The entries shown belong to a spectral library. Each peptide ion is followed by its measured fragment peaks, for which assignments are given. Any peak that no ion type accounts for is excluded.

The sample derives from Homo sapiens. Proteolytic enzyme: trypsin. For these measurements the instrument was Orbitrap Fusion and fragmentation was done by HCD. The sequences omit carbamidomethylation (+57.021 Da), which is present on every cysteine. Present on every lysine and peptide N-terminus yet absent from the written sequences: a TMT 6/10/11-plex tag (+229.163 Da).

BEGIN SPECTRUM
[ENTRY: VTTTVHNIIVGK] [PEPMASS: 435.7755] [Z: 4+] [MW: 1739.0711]
# ProductMz,Int.,ion
230.170,100,intact tag
376.275,64,y_1
515.338,22,y_3-NH3
416.271,21,y_2-NH3
491.778,19,b_7++
433.295,18,y_2
731.453,13,b_5
532.366,10,y_3
548.325,5,b_8++
END SPECTRUM
Confidence: very strong